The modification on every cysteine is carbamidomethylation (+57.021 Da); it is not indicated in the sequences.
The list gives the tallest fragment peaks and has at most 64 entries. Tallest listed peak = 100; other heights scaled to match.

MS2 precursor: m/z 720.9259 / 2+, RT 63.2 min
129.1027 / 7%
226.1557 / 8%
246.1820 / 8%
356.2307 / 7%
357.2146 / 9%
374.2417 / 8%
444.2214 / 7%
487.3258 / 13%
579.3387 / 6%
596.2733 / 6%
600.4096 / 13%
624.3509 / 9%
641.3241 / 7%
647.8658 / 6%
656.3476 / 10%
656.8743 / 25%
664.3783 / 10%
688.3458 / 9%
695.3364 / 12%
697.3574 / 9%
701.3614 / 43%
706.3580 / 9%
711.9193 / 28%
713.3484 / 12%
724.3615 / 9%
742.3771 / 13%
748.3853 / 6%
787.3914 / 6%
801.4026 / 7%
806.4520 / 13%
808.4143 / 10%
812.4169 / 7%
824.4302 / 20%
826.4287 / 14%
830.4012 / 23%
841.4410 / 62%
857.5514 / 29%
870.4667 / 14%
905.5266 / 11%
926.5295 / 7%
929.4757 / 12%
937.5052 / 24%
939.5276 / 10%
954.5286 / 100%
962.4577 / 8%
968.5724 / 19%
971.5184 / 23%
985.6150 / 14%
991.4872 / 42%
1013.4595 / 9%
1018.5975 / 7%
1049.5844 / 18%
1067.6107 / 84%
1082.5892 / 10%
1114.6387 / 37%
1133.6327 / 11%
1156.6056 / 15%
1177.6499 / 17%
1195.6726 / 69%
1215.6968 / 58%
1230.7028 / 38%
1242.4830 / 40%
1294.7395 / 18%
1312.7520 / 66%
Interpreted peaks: 954.53 [b9] | 1067.61 [b10] | 1195.67 [b11] | 1312.75 [y12] | 841.44 [b8] | 1215.70 [y11] | 1114.64 [y10] | 857.55 [y8] | 711.92 [prec-H2O++] | 656.87 [y12++] | 937.51 [b9-NH3] | 968.57 [y9-NH3] | 1294.74 [b12] | 1177.65 [b11-H2O] | 985.62 [y9] | 487.33 [y4] | 742.38 [b7] | 600.41 [y5] | 724.36 [b7-H2O] | 357.21 [y3-NH3] | 226.16 [b2] | 246.18 [y2] | 374.24 [y3] | 926.53 [a9] | 129.10 [y1-H2O] | 641.32 [b6] | 356.23 [y3-H2O] | 647.87 [b12++]
Peptide call: KPTEQGTVLLQVK (confidence 0.99)
Mods: none | Chemical formula: C64H113N17O20 | Error: +1.7 ppm | Matched intensity: 60% | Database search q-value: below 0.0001 | Neutral mass: 1439.837 Da | Order not fixed by the main ion series: none

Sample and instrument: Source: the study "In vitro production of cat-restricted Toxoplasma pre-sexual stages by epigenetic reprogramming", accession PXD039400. Organisms in this study: Homo sapiens and Toxoplasma gondii RH. Sample conditions: strain: RH AP2XII-1 mAID / AP2XI-2 mAID; material: infected human foreskin fibroblast cells; genotype: AP2XII-1 and AP2XI-2 conditional double knockdown (auxin-inducible degron); treatment: indole-3-acetic acid (AP2 depletion); time: 48 h; medium: DMEM with 10% fetal bovine serum. The digestion used trypsin. Instrument used: Q Exactive HF.